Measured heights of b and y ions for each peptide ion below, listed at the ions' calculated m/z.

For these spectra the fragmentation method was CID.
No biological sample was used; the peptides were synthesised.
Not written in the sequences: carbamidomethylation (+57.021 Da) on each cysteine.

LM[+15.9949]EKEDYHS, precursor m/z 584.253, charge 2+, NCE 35
243.109 7 y2
261.127 6 b2
389.672 4 y6^2
390.169 6 b3
406.172 50 y3
454.193 2 y7^2
518.264 48 b4
521.199 6 y4
527.711 13 y8^2
531.732 100 b8^2
647.307 4 b5
650.242 7 y5
762.334 78 b6
778.337 8 y6
907.379 21 y7
925.397 12 b7

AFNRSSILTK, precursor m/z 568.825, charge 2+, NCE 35
219.113 2 b2
248.160 27 y2
361.245 16 y3
388.706 1 b7^2
445.248 1 b8^2
459.772 4 y8^2
474.329 4 y4
489.257 7 b4
495.772 11 b9^2
533.306 5 y9^2
576.289 2 b5
648.393 6 y6
663.321 8 b6
776.405 50 b7
804.494 2 y7
889.489 100 b8
918.537 4 y8
990.537 43 b9

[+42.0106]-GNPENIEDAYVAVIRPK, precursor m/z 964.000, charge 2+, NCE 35
311.135 3 b3
400.267 16 y3
440.178 13 b4
508.816 3 y9^2
513.351 22 y4
554.221 19 b5
566.330 6 y10^2
612.419 39 y5
667.305 100 b6
683.456 69 y6
744.414 19 y13^2
782.525 41 y7
796.347 9 b7
808.936 1 y14^2
857.462 95 y15^2
890.947 1 b16^2
911.374 12 b8
914.484 7 y16^2
945.588 39 y8
982.411 35 b9
1016.625 69 y9
1131.652 40 y10
1145.475 19 b10
1244.543 13 b11
1260.695 79 y11
1315.580 6 b12
1373.779 20 y12
1414.649 3 b13
1487.822 11 y13
1616.864 2 y14
1683.834 16 b15
1713.917 1 y15

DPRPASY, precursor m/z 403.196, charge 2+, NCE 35
182.081 74 y1
213.087 5 b2
269.113 49 y2
312.659 17 b6^2
340.150 2 y3
345.682 37 y6^2
369.188 49 b3
437.203 52 y4
466.241 2 b4
537.278 38 b5
593.304 12 y5
624.310 100 b6

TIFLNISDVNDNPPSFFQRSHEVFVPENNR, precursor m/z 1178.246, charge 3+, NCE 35
403.205 3 y3
475.292 2 b4
552.278 1 y9^2
589.334 2 b5
620.807 2 y10^2
629.300 25 y5
702.419 5 b6
728.369 7 y6
742.374 4 y12^2
789.451 4 b7
806.403 3 y13^2
875.437 14 y7
879.937 10 y14^2
904.477 4 b8
953.471 7 y15^2
974.505 11 y8
996.987 4 y16^2
1003.546 9 b9
1045.514 11 y17^2
1094.040 94 y18^2
1103.548 10 y9
1117.589 5 b10
1147.066 10 b20^2
1151.062 100 y19^2
1208.575 12 y20^2
1215.595 10 b21^2
1232.616 7 b11
1240.607 2 y10
1265.597 27 y21^2
1280.117 12 b22^2
1315.131 40 y22^2
1327.639 3 y11
1329.651 21 b23^2
1346.659 10 b12
1372.644 19 y23^2
1403.185 20 b24^2
1416.160 65 y24^2
1452.719 46 b25^2
1472.702 17 y25^2
1501.246 2 b26^2
1529.724 27 y26^2
1540.764 4 b14
1565.767 4 b27^2
1586.266 4 y27^2
1622.789 2 b28^2
1659.800 13 y28^2
1679.810 2 b29^2

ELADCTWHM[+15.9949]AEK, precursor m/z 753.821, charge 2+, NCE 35
276.155 8 y2
347.193 17 y3
429.198 8 b4
494.228 58 y4
507.211 8 b8^2
539.726 67 y8^2
589.229 17 b5
597.239 58 y9^2
631.287 83 y5
632.758 100 y10^2
689.300 42 y11^2
690.276 33 b6
817.366 50 y6
876.356 8 b7
918.414 42 y7
1013.415 50 b8
1078.444 67 y8
1160.450 17 b9
1193.471 25 y9
1231.487 17 b10
1264.509 25 y10
1360.530 33 b11

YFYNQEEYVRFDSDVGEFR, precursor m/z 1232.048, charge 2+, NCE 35
474.202 1 b3
508.251 4 y4
607.320 100 y5
663.826 1 y11^2
722.347 3 y6
745.357 6 y12^2
809.379 78 y7
827.862 1 b12^2
845.346 2 b6
924.406 7 y8
974.389 2 b7
978.426 2 b15^2
995.451 5 y16^2
1071.474 12 y9
1076.982 6 y17^2
1150.516 3 y18^2
1392.622 6 b10
1489.707 6 y12
1539.690 3 b11
1618.750 2 y13
1654.717 71 b12
1741.749 2 b13
1856.776 56 b14
1955.845 2 b15

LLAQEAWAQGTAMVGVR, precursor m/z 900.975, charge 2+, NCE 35
274.187 1 y2
298.213 2 b3
331.209 19 y3
395.716 2 y8^2
426.271 5 b4
430.277 12 y4
459.745 2 y9^2
495.263 1 y10^2
555.314 7 b5
561.318 26 y5
588.303 1 y11^2
623.822 6 y12^2
626.351 13 b6
632.355 19 y6
688.343 8 y13^2
733.403 14 y7
752.372 13 y14^2
787.891 28 y15^2
790.424 46 y8
812.430 33 b7
844.433 19 y16^2
883.467 100 b8
918.483 54 y9
989.520 53 y10
1011.526 25 b9
1068.547 6 b10
1169.595 18 b11
1175.599 47 y11
1240.632 12 b12
1246.636 20 y12
1371.673 11 b13
1375.679 9 y13
1470.741 26 b14
1527.762 2 b15
1574.774 1 y15
1626.831 8 b16

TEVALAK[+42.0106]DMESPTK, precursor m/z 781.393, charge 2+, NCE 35
231.098 5 b2
248.160 1 y2
330.166 8 b3
345.213 39 y3
401.203 16 b4
432.245 100 y4
489.234 1 y8^2
501.252 2 b9^2
514.287 17 b5
524.753 1 y9^2
561.288 15 y5
565.774 1 b10^2
581.295 4 y10^2
585.324 18 b6
609.290 1 b11^2
616.813 5 y11^2
657.816 18 b12^2
666.347 30 y12^2
692.328 21 y6
708.340 2 b13^2
730.869 5 y13^2
755.430 27 b7
807.355 51 y7
870.457 11 b8
977.461 63 y8
1001.497 15 b9
1048.498 88 y9
1130.540 83 b10
1161.582 41 y10
1217.572 51 b11
1232.619 28 y11
1331.688 12 y12
1415.672 10 b13

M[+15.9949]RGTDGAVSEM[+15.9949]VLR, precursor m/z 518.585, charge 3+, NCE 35
175.119 23 y1
267.657 2 y4^2
288.203 21 y2
289.124 2 b5^2
304.144 1 b2
332.178 5 y5^2
353.153 23 b7^2
361.165 1 b3
375.694 63 y6^2
387.271 17 y3
402.687 95 b8^2
425.229 31 y7^2
446.203 37 b9^2
460.747 7 y8^2
462.213 7 b4
489.258 9 y9^2
510.724 31 b10^2
534.307 30 y4
546.771 2 y10^2
577.240 6 b5
584.242 22 b11^2
597.295 4 y11^2
625.806 2 y12^2
634.261 27 b6
663.349 38 y5
690.318 100 b13^2
703.856 5 y13^2
705.298 59 b7
750.381 99 y6
804.367 32 b8
849.450 9 y7
891.399 4 b9

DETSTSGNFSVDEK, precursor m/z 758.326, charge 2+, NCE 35
245.077 12 b2
276.155 15 y2
346.124 21 b3
391.182 49 y3
433.157 6 b4
490.251 18 y4
491.727 3 y9^2
534.204 7 b5
542.251 5 y10^2
577.283 64 y5
585.767 9 y11^2
621.236 14 b6
636.291 81 y12^2
678.258 6 b7
700.812 3 y13^2
724.351 35 y6
792.301 8 b8
838.394 24 y7
895.416 88 y8
939.369 27 b9
982.448 100 y9
1026.401 8 b10
1083.495 52 y10
1125.469 24 b11
1170.527 42 y11
1240.496 18 b12
1271.575 14 y12
1369.539 11 b13

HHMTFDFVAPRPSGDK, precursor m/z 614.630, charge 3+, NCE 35
275.125 17 b2
378.704 3 y7^2
385.158 3 b6^2
406.166 2 b3
414.222 7 y8^2
458.692 10 b7^2
463.756 1 y9^2
503.246 2 y5
508.226 7 b8^2
537.291 29 y10^2
543.745 3 b9^2
592.271 2 b10^2
594.804 2 y11^2
668.338 3 y12^2
670.322 2 b11^2
718.862 26 y13^2
756.400 22 y7
769.309 17 b6
784.382 100 y14^2
827.437 19 y8
848.388 19 b15^2
852.912 22 y15^2
916.377 9 b7
926.505 4 y9
1015.445 2 b8
1073.574 2 y10
1086.483 1 b9